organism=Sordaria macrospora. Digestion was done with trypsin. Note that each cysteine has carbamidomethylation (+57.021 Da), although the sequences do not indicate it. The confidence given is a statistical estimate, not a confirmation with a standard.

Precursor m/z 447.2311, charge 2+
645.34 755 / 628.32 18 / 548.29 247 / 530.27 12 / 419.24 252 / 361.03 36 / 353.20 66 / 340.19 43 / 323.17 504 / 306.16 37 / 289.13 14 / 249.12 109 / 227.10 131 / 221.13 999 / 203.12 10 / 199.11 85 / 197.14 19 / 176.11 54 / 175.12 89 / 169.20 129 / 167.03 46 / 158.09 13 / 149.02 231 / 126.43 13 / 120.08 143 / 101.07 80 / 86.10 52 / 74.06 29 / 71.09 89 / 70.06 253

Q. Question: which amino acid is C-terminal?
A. Arginine, R.

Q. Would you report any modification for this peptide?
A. None.

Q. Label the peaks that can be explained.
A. 175.12 y1, 306.16 y2, 419.24 y3, 548.29 y4, 645.34 y5, 323.17 y5²⁺, 249.12 b2, 158.09 y1-NH3, 289.13 y2-NH3, 530.27 y4-H2O, 628.32 y5-NH3, 74.06 a1, 221.13 a2, 199.11 int PE-CO, 227.10 int PE, 340.19 int PEI, 70.06 P immonium, 86.10 L/I immonium, 120.08 F immonium

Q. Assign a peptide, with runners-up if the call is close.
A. TFPEIMR, 0.99

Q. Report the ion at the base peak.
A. The annotation at m/z 221.13 is a2, which stands for the first 2 residues (TF), charge 1+, minus CO.

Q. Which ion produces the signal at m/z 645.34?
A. The peak at m/z 645.34 is the ion y5, which here means the last 5 residues (PEIMR), charge 1+.

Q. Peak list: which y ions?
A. y1, y2, y3, y4 and y5.

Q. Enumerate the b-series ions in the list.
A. b2.